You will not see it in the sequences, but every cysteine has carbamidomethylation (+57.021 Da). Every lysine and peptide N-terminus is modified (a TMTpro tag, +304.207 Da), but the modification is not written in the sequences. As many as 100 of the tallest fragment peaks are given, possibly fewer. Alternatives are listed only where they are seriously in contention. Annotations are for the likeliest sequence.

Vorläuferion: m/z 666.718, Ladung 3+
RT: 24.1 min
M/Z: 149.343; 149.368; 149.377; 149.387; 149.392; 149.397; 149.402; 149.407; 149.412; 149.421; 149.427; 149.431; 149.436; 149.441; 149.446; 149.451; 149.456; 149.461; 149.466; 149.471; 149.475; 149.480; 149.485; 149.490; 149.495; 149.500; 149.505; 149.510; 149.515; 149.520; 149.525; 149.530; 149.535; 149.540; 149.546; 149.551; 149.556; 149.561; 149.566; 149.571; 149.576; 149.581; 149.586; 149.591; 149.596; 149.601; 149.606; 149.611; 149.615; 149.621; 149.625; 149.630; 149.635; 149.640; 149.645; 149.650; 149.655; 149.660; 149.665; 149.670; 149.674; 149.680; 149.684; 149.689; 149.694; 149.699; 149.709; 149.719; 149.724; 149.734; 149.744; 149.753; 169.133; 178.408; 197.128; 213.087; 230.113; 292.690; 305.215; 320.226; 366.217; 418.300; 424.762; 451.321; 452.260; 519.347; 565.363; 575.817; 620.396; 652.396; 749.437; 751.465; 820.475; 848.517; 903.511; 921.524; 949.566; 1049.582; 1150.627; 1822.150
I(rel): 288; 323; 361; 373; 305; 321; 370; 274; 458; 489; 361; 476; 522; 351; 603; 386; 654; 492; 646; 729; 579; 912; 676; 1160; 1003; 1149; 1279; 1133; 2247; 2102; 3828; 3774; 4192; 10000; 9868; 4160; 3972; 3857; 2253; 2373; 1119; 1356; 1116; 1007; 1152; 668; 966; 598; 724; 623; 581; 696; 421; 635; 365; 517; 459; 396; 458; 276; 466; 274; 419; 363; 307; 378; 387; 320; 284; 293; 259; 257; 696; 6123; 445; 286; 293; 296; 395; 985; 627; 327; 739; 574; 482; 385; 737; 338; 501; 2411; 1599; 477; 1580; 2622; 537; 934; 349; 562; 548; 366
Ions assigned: 451.32 y1 +K; 565.36 y2 +N; 652.40 y3 +S; 751.47 y4 +V; 848.52 y5 +P; 424.76 y5++; 949.57 y6 +T; 418.30 b1 +L; 519.35 b2 +T; 620.40 b3 +T; 749.44 b4 +E; 820.48 b5 +A; 921.52 b6 +T; 1049.58 b7 +Q; 1150.63 b8 +T; 903.51 b6-H2O; 305.22 cleaved tag
Possible identities:
  LTTEATQTPVSNK (prob. 0.90)
Theoretical neutral mass: 1997.1290 Da; Explained intensity: 13%; Cleavages seen: 12 of 12; Protein: Nucleolar and spindle-associated protein 1 (NUSAP1, Q9BXS6); Species: Homo sapiens; Observed mass: 1997.132 Da; Order not shown by the fragments: none

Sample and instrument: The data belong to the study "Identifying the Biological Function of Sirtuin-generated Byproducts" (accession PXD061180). The sample under study is from Homo sapiens. Sample details: strain: HCT116; material: cell lysate; extract: soluble fraction after 48-58 °C heat gradient; multiplexed treatments: water control, O-acetyl-ADP-ribose, ADP-ribose, nicotinamide, NAD, AMP (1 mM each). The protease used was trypsin. Instrument = Orbitrap Fusion Lumos; fragmentation = HCD.